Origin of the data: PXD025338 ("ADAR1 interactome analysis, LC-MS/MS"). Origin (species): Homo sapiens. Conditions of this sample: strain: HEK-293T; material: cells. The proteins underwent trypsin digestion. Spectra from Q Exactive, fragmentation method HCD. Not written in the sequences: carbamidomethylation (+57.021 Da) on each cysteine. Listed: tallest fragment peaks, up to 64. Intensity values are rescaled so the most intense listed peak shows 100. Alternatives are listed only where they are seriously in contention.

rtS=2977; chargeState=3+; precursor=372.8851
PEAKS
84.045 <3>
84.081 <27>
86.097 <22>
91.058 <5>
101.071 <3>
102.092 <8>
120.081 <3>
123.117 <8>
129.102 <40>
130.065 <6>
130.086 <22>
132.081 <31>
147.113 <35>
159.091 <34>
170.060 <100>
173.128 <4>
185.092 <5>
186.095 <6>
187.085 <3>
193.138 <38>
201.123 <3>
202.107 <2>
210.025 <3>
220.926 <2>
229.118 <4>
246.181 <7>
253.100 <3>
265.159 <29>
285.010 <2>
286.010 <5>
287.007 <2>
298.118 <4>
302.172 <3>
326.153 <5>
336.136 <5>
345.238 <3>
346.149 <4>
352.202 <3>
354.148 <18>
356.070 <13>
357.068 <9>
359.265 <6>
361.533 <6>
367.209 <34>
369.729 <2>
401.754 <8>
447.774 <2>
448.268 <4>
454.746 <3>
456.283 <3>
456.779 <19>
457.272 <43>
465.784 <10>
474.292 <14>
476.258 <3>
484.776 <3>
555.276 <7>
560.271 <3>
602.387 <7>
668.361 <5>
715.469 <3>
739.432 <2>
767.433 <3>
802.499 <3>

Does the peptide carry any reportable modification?
No, none to report.

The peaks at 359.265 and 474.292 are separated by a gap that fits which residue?
Difference 115.027, in line with aspartate (D) (residue mass 115.027).

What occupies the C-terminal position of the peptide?
Lysine, symbol K.

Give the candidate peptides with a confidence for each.
- WQSLKDLVK (confidence 0.99)

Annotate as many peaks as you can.
y1-H2O at 129.102, y1 at 147.113, precursor-NH3^3 at 367.209, immonium W at 159.091, immonium K-NH3 at 84.081, immonium L/I at 86.097, y1-NH3 at 130.086, y8-H2O^2 at 456.779, y4 at 474.292, y8^2 at 465.784, y7^2 at 401.754, y5 at 602.387, y2 at 246.181, y3 at 359.265, b2-NH3 at 298.118, immonium Q at 101.071, immonium Q-NH3 at 84.045, y4-H2O at 456.283, y7 at 802.499, y6 at 715.469

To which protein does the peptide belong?
Heterogeneous nuclear ribonucleoprotein M (HNRNPM, P52272), residues 84 to 92.

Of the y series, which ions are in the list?
y1, y2, y3, y4, y5, y6, y7 and y8.